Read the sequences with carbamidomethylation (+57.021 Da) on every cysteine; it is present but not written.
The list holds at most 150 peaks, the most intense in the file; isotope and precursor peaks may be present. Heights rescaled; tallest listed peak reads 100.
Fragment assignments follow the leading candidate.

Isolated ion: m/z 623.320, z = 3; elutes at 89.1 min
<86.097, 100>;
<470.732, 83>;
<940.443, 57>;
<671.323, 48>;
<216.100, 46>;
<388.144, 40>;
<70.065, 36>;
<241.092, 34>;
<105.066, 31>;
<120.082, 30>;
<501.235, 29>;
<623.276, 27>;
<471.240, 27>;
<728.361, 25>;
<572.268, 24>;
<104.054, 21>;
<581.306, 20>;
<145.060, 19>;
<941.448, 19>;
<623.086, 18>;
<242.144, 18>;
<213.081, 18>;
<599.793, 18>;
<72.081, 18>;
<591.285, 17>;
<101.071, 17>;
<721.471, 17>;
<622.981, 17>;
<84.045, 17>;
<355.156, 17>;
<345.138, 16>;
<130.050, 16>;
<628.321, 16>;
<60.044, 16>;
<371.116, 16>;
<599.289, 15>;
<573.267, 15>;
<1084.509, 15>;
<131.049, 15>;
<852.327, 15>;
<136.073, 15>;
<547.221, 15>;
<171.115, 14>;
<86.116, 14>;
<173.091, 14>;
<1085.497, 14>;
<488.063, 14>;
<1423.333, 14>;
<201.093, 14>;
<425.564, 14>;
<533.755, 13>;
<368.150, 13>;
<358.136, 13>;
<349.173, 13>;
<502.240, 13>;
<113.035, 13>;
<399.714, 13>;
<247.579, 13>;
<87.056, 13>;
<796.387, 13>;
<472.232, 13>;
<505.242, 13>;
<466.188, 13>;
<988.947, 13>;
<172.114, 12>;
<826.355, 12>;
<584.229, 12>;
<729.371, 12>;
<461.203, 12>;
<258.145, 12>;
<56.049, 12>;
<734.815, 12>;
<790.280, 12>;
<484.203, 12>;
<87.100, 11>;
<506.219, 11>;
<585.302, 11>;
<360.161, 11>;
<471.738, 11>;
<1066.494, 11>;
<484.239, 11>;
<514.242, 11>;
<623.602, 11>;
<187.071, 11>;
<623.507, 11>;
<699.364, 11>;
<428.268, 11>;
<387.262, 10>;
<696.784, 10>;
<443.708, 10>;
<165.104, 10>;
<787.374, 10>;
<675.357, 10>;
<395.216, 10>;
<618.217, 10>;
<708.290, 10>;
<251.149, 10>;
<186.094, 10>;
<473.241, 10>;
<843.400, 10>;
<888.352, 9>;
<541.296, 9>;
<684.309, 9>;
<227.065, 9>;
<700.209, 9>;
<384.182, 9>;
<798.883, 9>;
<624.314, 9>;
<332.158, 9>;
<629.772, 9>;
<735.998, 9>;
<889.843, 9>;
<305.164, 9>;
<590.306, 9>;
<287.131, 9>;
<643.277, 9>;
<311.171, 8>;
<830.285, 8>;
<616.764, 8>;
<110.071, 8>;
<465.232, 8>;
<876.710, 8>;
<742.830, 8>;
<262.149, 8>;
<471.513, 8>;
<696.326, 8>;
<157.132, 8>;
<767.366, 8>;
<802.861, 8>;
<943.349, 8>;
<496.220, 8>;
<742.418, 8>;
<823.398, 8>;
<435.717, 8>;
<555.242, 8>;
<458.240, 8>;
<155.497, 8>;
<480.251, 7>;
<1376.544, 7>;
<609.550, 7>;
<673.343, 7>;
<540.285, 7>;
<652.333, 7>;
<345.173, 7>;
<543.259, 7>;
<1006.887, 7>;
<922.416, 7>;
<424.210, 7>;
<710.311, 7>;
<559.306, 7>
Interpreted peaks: 480.25 = y4 | 581.31 = y5 +T | 728.36 = y6 +F | 843.40 = y7 +D | 940.44 = y8 +P | 470.73 = y8^2 | 514.24 = y9^2 +S | 1084.51 = y10 +G | 599.29 = y11^2 +I | 388.14 = b3 +[Carbamyl]-SQE | 501.24 = b4 +I | 572.27 = b5 +A | 671.32 = b6 +V | 305.16 = y2-17 | 826.36 = y7-17 | 505.24 = y9-18^2 | 1066.49 = y10-18 | 533.76 = y10-18^2 | 675.36 = y13-18^2 | 241.09 = b2-18 | 371.12 = b3-17 | 484.20 = b4-17 | 555.24 = b5-17 | 258.15 = internal IGS | 461.20 = internal PDFT | 60.04 = immonium S | 70.07 = immonium P | 72.08 = immonium V | 84.05 = immonium E-18 | 86.10 = immonium L/I | 101.07 = immonium Q | 120.08 = immonium F | 87.10 = immonium L/I 13C | 502.24 = b4 13C | 573.27 = b5 13C | 599.79 = y11^2 13C | 729.37 = y6 13C | 941.45 = y8 13C
Likeliest peptide: [Carbamyl]-SQEIAVIGSPDFTTGFR
Est. probability: 90%
Monoisotopic mass: 1866.9112 Da
Intensity explained: 40%
Bonds covered: 11 of 16
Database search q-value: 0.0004
Protein: A-type ATP synthase subunit F (atpF, I3R1D0)
Taxon: Haloferax mediterranei
Measured neutral mass: 1866.938 Da

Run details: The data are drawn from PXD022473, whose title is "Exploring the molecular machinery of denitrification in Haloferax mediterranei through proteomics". The sample comes from Haloferax mediterranei ATCC 33500. Sample details: strain: R-4 (ATCC 33500); material: membrane fraction (detergent micelles); genotype: wild type; treatment: anaerobic with 50 mM nitrate (denitrifying); time: 6 days anaerobic incubation; medium: 20% salt water with 0.5% yeast extract; extract: Triton X-100 solubilised membrane proteins; method: reversed-phase peptide LC, positive ESI QTOF, Auto MS/MS. The peptides result from digestion with trypsin. Method used for fragmentation: CID.